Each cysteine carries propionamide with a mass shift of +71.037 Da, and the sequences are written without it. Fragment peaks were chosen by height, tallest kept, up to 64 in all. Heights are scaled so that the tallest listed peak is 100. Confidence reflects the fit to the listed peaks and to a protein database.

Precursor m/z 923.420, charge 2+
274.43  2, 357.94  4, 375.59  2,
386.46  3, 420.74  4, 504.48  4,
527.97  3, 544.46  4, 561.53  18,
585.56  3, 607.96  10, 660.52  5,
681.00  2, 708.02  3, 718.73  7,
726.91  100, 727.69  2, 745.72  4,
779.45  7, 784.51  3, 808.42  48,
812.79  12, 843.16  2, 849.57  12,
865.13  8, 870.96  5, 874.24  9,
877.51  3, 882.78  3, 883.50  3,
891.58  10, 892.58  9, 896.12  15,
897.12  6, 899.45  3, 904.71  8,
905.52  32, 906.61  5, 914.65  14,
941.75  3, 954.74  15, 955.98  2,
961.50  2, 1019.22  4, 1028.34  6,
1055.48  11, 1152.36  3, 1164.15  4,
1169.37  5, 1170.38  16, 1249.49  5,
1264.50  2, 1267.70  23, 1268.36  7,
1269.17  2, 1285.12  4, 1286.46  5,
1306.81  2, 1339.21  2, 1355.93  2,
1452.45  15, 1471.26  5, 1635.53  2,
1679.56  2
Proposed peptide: ETYPANDTM(ox)FVGETVR
ID confidence: 99%
Runners-up: none
Molecular formula: C79H120N20O29S; Matched intensity: 49%; Bond coverage: 9 of 15; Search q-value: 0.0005; Protein match: 5,10-methylenetetrahydrofolate reductase (CPZ25_011930, A0A4P9C970); Location: 107-122; Species: Eubacterium maltosivorans; Order not shown by the fragments: E1-T2, P4-N6, M9-F10, E13-T14, V15-R16
Labelled peaks:
274.43  2 <y2>, 357.94  4 <?>, 375.59  2 <?>,
386.46  3 <?>, 420.74  4 <?>, 504.48  4 <y4>,
527.97  3 <?>, 544.46  4 <?>, 561.53  18 <y5>,
585.56  3 <?>, 607.96  10 <?>, 660.52  5 <y6>,
681.00  2 <?>, 708.02  3 <?>, 718.73  7 <?>,
726.91  100 <y13^2>, 727.69  2 <?>, 745.72  4 <?>,
779.45  7 <?>, 784.51  3 <?>, 808.42  48 <y14^2>,
812.79  12 <?>, 843.16  2 <?>, 849.57  12 <?>,
865.13  8 <?>, 870.96  5 <?>, 874.24  9 <b8-H2O>,
877.51  3 <?>, 882.78  3 <?>, 883.50  3 <?>,
891.58  10 <?>, 892.58  9 <?>, 896.12  15 <?>,
897.12  6 <?>, 899.45  3 <?>, 904.71  8 <?>,
905.52  32 <?>, 906.61  5 <?>, 914.65  14 <precursor-H2O^2>,
941.75  3 <?>, 954.74  15 <y8>, 955.98  2 <?>,
961.50  2 <?>, 1019.22  4 <?>, 1028.34  6 <?>,
1055.48  11 <y9>, 1152.36  3 <?>, 1164.15  4 <?>,
1169.37  5 <b10-NH3>, 1170.38  16 <y10>, 1249.49  5 <?>,
1264.50  2 <?>, 1267.70  23 <b11-H2O or y11-NH3>, 1268.36  7 <?>,
1269.17  2 <?>, 1285.12  4 <?>, 1286.46  5 <?>,
1306.81  2 <?>, 1339.21  2 <?>, 1355.93  2 <?>,
1452.45  15 <?>, 1471.26  5 <?>, 1635.53  2 <?>,
1679.56  2 <?>

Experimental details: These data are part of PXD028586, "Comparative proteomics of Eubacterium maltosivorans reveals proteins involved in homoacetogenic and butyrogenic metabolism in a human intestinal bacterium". In terms of species, the sample is from Eubacterium maltosivorans. Experimental condition: material: cells; time: late exponential phase. The proteins had been digested by trypsin. For these measurements the instrument was LTQ Orbitrap and fragmentation was done by CID. Fragment masses are of low resolution, good to about 0.5 m/z.